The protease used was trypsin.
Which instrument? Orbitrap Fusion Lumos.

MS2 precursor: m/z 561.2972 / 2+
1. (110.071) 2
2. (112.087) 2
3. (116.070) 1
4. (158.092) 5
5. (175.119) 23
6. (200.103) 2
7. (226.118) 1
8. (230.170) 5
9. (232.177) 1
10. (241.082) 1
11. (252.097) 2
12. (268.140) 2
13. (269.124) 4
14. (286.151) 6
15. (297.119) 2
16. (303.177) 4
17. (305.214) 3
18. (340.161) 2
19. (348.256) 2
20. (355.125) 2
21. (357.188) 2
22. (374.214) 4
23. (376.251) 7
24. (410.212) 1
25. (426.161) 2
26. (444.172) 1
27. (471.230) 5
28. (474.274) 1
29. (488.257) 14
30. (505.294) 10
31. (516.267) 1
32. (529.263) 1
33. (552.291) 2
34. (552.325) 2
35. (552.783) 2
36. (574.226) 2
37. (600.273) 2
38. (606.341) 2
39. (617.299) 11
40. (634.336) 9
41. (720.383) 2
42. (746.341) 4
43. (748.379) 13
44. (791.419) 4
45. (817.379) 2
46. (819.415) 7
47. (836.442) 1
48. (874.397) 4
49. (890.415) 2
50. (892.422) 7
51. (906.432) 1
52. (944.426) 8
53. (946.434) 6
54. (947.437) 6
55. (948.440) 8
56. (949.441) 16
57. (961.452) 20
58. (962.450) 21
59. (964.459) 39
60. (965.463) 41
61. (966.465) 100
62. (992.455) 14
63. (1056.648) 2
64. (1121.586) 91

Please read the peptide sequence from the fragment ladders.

Since the precursor at m/z 561.2972 has charge 2+, its neutral mass is 1120.580 Da.

y series from the C-terminal end, starting value H2O + H+ (19.018):
y1 175.119: +156.101 = R
y2 303.177: +128.058 = Q
y3 374.214: +71.037 = A
y4 488.257: +114.043 = N
y5 617.299: +129.042 = E
y6 746.341: +129.042 = E
Interval from the last y ion to the full peptide (MH+): 375.25 = A with the terminal +304.21

b ladder, read from the N-terminal end, beginning with a proton (1.007):
b1 376.251: +375.244 = A with the terminal +304.21
b2 505.294: +129.043 = E
b3 634.336: +129.042 = E
b4 748.379: +114.043 = N
b5 819.415: +71.036 = A
Subtract the last b ion from the whole peptide (MH+, less water): 284.16 = a gap consistent with Q + R

Answer: the peptide is (tmtpro)-AEENAQR, with calculated mass 1120.580 Da.

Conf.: 99%
Peak assignments: 112.087: imm R-17; 158.092: y(1)-17; 175.119: y(1); 286.151: y(2)-17; 303.177: y(2); 305.214: cleaved tag; 348.256: a(1); 357.188: y(3)-17; 374.214: y(3); 376.251: b(1); 444.172: internal-EENA; 471.230: y(4)-17; 488.257: y(4); 505.294: b(2); 552.291: prec-18^2; 552.783: prec-17^2; 600.273: y(5)-17; 606.341: a(3); 617.299: y(5); 634.336: b(3); 720.383: a(4); 746.341: y(6); 748.379: b(4); 791.419: a(5); 819.415: b(5); 1121.586: prec